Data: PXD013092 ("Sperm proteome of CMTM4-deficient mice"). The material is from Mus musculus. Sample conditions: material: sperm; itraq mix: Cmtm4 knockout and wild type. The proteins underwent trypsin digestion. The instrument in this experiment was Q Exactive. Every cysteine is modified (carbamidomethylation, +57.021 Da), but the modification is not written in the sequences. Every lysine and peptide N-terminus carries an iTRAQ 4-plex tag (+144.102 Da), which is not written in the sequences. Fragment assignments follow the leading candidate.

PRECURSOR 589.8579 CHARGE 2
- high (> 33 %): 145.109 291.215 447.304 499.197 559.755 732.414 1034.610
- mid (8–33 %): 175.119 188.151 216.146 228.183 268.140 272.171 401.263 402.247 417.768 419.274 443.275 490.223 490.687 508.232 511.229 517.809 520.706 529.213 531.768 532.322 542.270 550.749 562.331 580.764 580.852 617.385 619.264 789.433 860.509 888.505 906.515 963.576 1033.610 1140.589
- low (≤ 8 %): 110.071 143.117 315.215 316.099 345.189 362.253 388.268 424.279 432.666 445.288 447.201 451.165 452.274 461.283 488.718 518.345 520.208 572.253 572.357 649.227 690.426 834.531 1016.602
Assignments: 291.215 [y1 +K]; 447.304 [y3 +GV]; 562.331 [y4 +N[+0.9840]]; 834.531 [y5 +K]; 417.768 [y5(2+)]; 963.576 [y6 +E]; 216.146 [b1 +A]; 345.189 [b2 +E]; 617.385 [b3 +K]; 732.414 [b4 +N[+0.9840]]; 789.433 [b5 +G]; 888.505 [b6 +V]; 188.151 [a1]; 860.509 [a6]; 580.852 [precursor-H2O(2+)]; 145.109 [tag ion]
Best candidate: AEKN[+0.9840]GVK
Confidence: 99%
Molecular formula: C43[13C]9H91N12[15N]3O15; Precursor mass error: -1.7 ppm; Share of listed intensity explained: 35%; Bonds covered: 6 of 6; Order taken from the database: none